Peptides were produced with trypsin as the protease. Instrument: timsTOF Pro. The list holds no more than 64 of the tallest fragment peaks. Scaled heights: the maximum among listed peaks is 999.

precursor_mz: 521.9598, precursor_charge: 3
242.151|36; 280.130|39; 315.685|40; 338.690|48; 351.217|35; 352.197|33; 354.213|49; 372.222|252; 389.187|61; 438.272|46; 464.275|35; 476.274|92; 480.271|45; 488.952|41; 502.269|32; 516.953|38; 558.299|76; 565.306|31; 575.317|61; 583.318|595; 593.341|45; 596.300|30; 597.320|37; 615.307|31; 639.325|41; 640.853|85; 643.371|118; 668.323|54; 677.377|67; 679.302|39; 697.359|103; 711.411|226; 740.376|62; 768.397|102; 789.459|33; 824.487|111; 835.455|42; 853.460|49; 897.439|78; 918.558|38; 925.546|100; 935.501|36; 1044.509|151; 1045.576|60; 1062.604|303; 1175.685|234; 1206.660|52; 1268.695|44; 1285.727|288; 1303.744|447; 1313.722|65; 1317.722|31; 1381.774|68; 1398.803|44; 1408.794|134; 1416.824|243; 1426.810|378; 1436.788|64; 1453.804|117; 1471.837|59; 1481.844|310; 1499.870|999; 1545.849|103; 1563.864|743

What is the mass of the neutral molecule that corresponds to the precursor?
1562.858 Da = 3 × (m/z − 1.00728).

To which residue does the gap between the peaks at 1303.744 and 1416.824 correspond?
The distance between the peaks is 113.080, which fits the residue mass of leucine or isoleucine (L/I), 113.084.

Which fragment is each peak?
- 242.151: internal LQ
- 352.197: internal LHT
- 354.213: y4-H2O
- 372.222: y4
- 389.187: b3
- 438.272: b4-CH4SO
- 502.269: b4
- 583.318: y6
- 639.325: b5
- 643.371: y12-H2O++
- 711.411: y7
- 740.376: b6
- 789.459: b7-CH4SO
- 824.487: y8
- 835.455: b7-H2O
- 853.460: b7
- 925.546: y9
- 1045.576: y10-NH3
- 1062.604: y10
- 1175.685: y11
- 1285.727: y12-H2O
- 1303.744: y12
- 1398.803: y13-H2O
- 1416.824: y13
- 1563.864: parent

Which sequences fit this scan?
{"M(+15.99)LQLHTIKPNPGAK": "confident, 99%"}

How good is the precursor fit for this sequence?
Calculated m/z: 521.9607; error: -1.7 ppm.